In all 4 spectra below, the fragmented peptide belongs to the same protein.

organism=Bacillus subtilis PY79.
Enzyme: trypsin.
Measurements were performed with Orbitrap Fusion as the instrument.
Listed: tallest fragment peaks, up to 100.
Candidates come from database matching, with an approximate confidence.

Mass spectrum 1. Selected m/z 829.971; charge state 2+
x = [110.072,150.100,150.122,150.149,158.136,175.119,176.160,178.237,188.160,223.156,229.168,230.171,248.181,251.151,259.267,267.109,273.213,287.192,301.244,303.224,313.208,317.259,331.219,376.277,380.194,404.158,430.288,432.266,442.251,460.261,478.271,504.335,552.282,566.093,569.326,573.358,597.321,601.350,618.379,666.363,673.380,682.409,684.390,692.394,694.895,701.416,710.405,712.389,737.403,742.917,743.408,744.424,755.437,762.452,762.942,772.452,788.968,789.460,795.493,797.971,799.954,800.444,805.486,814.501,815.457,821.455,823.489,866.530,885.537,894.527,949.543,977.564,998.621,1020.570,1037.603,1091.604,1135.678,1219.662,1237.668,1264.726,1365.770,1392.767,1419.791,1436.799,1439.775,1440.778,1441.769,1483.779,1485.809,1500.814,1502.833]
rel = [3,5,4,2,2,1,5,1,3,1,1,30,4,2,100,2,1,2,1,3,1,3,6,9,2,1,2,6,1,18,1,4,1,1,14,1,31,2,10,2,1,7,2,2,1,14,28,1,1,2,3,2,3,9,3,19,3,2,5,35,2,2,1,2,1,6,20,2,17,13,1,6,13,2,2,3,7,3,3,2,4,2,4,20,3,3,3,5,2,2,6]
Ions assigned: 110.072 is H immonium; 230.171 is whole tag; 303.224 is a1; 331.219 is b1; 376.277 is y1; 380.194 is internal EHL; 432.266 is a2; 442.251 is b2-18; 460.261 is b2; 504.335 is y2; 569.326 is a3; 597.321 is b3; 601.350 is y3-17; 618.379 is y3; 682.409 is a4; 692.394 is b4-18; 701.416 is y4-64; 710.405 is b4; 772.452 is y5-64; 795.493 is a5; 797.971 is parent-64^2; 805.486 is b5-18; 821.455 is parent-17^2; 823.489 is b5; 866.530 is a6; 885.537 is y6-64; 894.527 is b6; 949.543 is y6; 977.564 is b7-64; 998.621 is y7-64; 1091.604 is b8-64; 1135.678 is y8-64; 1219.662 is b9-64; 1264.726 is y9-64
Top candidate: (+229.16)-TEHLLAM(+15.99)NQK(+229.16) [0.99]

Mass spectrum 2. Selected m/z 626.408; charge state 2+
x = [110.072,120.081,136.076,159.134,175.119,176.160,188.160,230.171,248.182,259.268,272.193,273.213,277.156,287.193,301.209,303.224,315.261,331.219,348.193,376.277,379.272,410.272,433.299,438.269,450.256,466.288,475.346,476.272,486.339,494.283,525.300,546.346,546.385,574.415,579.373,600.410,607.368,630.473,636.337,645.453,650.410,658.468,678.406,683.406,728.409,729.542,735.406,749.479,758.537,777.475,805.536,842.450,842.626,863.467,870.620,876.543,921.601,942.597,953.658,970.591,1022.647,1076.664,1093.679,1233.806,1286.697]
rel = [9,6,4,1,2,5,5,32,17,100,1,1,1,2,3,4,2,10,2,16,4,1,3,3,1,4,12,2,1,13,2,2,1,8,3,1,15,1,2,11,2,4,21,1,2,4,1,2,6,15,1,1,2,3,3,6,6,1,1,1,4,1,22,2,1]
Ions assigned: 136.076 is Y immonium; 230.171 is whole tag; 303.224 is a1; 331.219 is b1; 348.193 is internal YLA; 376.277 is y1; 466.288 is a2; 475.346 is y2; 476.272 is b2-18; 494.283 is b2; 574.415 is y3; 579.373 is a3; 607.368 is b3; 645.453 is y4; 650.410 is a4; 678.406 is b4; 749.479 is a5; 758.537 is y5; 777.475 is b5; 876.543 is b6; 921.601 is y6
Top candidate: (+229.16)-TYLAVVK(+229.16) [0.99]

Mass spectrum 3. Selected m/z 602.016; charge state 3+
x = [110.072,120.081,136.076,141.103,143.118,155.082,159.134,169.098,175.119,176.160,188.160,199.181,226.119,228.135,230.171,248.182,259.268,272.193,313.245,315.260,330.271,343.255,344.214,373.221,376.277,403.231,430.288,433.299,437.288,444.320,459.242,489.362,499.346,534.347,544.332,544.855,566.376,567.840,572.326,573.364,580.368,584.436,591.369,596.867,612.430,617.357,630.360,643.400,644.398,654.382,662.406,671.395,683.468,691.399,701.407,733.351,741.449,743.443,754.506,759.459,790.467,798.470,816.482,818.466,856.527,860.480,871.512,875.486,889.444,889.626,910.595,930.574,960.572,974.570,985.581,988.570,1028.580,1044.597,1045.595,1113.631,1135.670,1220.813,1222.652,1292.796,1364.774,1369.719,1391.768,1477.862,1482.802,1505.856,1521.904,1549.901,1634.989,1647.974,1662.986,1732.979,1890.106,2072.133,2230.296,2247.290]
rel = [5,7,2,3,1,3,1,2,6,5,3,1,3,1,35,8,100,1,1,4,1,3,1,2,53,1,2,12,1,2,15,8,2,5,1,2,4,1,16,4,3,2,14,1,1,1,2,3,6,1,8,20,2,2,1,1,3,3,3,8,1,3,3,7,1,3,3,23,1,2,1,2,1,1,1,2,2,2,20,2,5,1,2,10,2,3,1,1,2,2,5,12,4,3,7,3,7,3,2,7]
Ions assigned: 120.081 is F immonium; 141.103 is internal PA-28; 155.082 is internal GP; 169.098 is internal PA; 226.119 is internal GPA; 228.135 is internal GIG; 230.171 is whole tag; 344.214 is b1; 376.277 is y1; 433.299 is y2; 459.242 is b2; 534.347 is y3; 544.332 is a3; 572.326 is b3; 591.369 is y4; 643.400 is a4; 644.398 is y5-18; 662.406 is y5; 671.395 is b4; 741.449 is y6-18; 759.459 is y6; 790.467 is a5; 798.470 is y7-18; 816.482 is y7; 818.466 is b5; 875.486 is b6; 960.572 is a7; 988.570 is b7; 1045.595 is b8
Top candidate: (+229.16)-NDLVFGIGPAGTGK(+229.16) [0.99]

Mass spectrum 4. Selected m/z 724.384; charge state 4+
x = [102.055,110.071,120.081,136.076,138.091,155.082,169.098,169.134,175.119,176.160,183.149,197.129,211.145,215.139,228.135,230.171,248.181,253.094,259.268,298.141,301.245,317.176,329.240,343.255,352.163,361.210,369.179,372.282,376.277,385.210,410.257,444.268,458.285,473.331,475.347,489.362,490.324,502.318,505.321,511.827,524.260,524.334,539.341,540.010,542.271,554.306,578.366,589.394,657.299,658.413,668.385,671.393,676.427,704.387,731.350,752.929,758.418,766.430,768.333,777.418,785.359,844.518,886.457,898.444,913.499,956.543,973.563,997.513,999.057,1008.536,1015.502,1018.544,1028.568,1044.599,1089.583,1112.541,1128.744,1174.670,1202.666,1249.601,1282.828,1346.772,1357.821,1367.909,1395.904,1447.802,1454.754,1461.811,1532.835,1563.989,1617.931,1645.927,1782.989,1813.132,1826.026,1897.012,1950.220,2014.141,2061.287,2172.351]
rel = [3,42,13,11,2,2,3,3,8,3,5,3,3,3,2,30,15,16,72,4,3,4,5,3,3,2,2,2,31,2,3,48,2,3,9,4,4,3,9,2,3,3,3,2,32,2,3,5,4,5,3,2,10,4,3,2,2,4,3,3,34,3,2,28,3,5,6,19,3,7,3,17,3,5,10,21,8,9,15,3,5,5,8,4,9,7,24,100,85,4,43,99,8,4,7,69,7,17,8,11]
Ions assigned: 102.055 is E immonium; 110.071 is H immonium; 136.076 is Y immonium; 175.119 is y1; 183.149 is internal PL-28; 211.145 is internal PL; 230.171 is whole tag; 253.094 is internal HD; 301.245 is a1; 329.240 is b1; 352.163 is internal HDV; 385.210 is internal DVLG; 444.268 is b2; 524.260 is y4-18; 542.271 is y4; 657.299 is y5; 704.387 is b4; 758.418 is b11-17^2; 768.333 is y7-17; 785.359 is y7; 898.444 is y8; 956.543 is b6-17; 997.513 is y9; 1112.541 is y10; 1249.601 is y11; 1346.772 is b9; 1461.811 is b10; 1532.835 is b11; 1617.931 is a12; 1645.927 is b12; 1782.989 is b13
Top candidate: (+229.16)-VDPYLRPLYDALHDVLGADHTER [0.99]

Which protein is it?
PhoH-like protein (phoH, P46343).

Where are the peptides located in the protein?
TEHLLAMNQK (2-11), NDLVFGIGPAGTGK (130-143), TYLAVVK (144-150), VDPYLRPLYDALHDVLGADHTER (187-209).

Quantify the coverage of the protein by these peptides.
Coverage = 54/319 residues = 17%.